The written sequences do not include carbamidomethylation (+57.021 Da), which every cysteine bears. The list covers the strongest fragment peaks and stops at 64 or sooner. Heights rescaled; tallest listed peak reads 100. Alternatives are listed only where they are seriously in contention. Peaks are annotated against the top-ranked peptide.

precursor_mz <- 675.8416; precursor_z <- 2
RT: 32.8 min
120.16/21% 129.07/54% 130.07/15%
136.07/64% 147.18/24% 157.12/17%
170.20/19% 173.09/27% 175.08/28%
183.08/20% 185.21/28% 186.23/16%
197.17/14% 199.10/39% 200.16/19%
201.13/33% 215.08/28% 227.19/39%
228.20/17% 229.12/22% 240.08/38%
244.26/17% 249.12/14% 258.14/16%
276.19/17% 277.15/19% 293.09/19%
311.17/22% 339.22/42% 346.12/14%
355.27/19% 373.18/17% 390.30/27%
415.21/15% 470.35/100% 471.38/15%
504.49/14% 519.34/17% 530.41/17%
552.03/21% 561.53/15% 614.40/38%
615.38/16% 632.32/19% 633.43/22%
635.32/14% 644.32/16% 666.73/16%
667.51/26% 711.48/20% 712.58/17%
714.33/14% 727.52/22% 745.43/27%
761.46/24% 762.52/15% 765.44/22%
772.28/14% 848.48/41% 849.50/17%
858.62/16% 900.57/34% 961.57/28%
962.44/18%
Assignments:
175.08  y1
504.49  y4
633.43  y5
761.46  y7
848.48  y8
961.57  y9
277.15  b2
390.30  b3
157.12  y1-H2O
355.27  y3-H2O
120.16  a1
249.12  a2
373.18  y3 or b3-NH3
849.50  y8 isotope
962.44  y9 isotope
Putative peptide: M[Oxidation]EILSGAEMVVR (99%)
Molecular formula: C56H99N15O19S2
Calculated monoisotopic mass: 1349.6683 Da
Error: +0.3 ppm
Intensity explained: 21%
Bond coverage: 7 of 11
Protein: Acetolactate synthase large subunit (ilvI, P57321)
Location: 1-12
Precursor neutral mass: 1349.669 Da
Residues the ladder does not order: M1-E2, G6-A7, M9-V11

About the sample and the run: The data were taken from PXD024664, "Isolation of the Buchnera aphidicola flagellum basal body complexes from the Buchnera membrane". The biological source of the sample is Buchnera aphidicola str. APS (Acyrthosiphon pisum). Sample details: strain: APS (symbiont of Acyrthosiphon pisum); material: Buchnera cells isolated from pea aphids; host: Acyrthosiphon pisum line LSR1, 4th instar. Digestion: trypsin. The instrument used was Orbitrap Fusion. Low-resolution MS/MS; allow 0.5 m/z on fragment masses.